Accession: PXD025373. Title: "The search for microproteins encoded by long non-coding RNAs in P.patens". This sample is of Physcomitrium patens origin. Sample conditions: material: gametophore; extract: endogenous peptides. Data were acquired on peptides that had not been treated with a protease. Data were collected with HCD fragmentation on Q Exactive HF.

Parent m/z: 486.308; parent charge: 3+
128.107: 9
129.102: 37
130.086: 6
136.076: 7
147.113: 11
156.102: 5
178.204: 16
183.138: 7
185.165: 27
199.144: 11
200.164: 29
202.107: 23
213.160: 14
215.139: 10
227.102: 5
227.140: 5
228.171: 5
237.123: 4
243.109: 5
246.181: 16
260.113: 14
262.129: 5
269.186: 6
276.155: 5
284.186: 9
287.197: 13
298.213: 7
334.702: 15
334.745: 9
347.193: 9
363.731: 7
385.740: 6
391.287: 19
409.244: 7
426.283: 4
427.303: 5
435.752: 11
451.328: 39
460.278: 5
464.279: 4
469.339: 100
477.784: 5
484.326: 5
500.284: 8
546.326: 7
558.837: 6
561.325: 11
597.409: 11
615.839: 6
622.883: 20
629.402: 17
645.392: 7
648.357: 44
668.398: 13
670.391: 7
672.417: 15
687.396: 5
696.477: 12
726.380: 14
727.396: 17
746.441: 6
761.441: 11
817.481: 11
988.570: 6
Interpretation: IVKKNILSTIAEK
Confidence: confident
Chemical formula: C66H121N17O19 | Calculated mass: 1455.9025 Da | Bonds covered: 11 of 12 | Protein match: protein disulfide-isomerase (LOC112281717, A0A2K1KP63) | Observed mass: 1455.902 Da | Order taken from the database: N5-I6
Fragment ions:
  147.113 y(1)
  276.155 y(2)
  347.193 y(3)
  460.278 y(4)
  561.325 y(5)
  648.357 y(6)
  761.441 y(7)
  988.570 y(9)
  558.837 y(10)++
  622.883 y(11)++
  672.417 y(12)++
  213.160 b(2)
  696.477 b(6)
  129.102 y(1)-H2O
  130.086 y(1)-NH3
  185.165 a(2)
  484.326 internal-KKNI